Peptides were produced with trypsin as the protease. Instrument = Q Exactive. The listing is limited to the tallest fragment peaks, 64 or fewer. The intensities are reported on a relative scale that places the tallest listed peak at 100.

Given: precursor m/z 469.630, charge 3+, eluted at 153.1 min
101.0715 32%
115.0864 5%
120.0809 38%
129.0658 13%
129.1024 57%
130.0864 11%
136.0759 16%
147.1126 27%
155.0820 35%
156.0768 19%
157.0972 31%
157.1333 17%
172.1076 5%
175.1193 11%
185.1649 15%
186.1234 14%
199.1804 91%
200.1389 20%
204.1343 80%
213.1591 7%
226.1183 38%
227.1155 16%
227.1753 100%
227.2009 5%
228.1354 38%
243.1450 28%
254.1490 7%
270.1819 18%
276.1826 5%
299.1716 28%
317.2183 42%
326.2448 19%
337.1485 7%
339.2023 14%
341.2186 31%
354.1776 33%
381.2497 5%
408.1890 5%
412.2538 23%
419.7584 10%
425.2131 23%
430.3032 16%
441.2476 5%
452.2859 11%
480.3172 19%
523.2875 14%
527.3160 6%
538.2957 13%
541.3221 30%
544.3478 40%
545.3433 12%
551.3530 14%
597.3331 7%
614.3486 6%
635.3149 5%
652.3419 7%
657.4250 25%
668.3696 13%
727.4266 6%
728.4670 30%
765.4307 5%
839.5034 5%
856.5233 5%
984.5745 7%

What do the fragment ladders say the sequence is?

Given a precursor m/z of 469.630 and a charge of 3+, the neutral mass equals 1405.868 Da.

y series, C-terminal residue first, counted from water plus a proton (19.018):
y1 147.1126: +128.0948 = K
y2 204.1343: +57.0217 = G
y3 317.2183: +113.0840 = L/I
y4 430.3032: +113.0849 = L/I
y5 544.3478: +114.0446 = N
y6 657.4250: +113.0772 = L/I
y7 728.4670: +71.0420 = A
y8 856.5233: +128.0563 = Q
y? 984.5745: +128.0512 = a gap that fits Q, or A + G (order open)
From the last y ion to the whole peptide (MH+): 422.30 = residues left unassigned

b series read N-terminus first; origin at a proton (1.007):
b2 227.1753: +226.1680 = tentatively L/I + L/I
b3 326.2448: +99.0695 = V
b5 480.3172: +154.0724 = a gap that fits G + P (order open)
b6 551.3530: +71.0358 = A

Joining the ladders at b 326.2448 and y 984.5745: 97.06 = P
Joining the ladders at b 480.3172 and y 984.5745: 57.01 = G

From these steps alone: <226.1680>VPGAQALNLLGK. L = Leu or Ile.

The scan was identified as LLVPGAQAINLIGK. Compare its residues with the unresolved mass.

226.1680 Da is LL, whose residues add up to 226.168.
Total: 1405.866 Da calculated, 1405.868 Da from the precursor.

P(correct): 0.99
Matched peaks:
101.07 imm Q
129.07 internal GA
129.10 y1-H2O
130.09 y1-NH3
147.11 y1
155.08 internal PG
185.16 internal LV-CO
186.12 y2-H2O
199.18 a2
200.14 internal IN-CO
204.13 y2
213.16 internal LV
226.12 internal PGA
227.18 b2
228.14 internal IN
254.15 internal VPG
299.17 internal AIN
317.22 y3
326.24 b3
341.22 internal INL
354.18 internal PGAQ
412.25 internal AINL
425.21 internal PGAQA
430.30 y4
480.32 b5
527.32 y5-NH3
538.30 internal PGAQAI
541.32 y11++
544.35 y5
551.35 b6
657.43 y6
728.47 y7
839.50 y8-NH3
856.52 y8
984.57 y10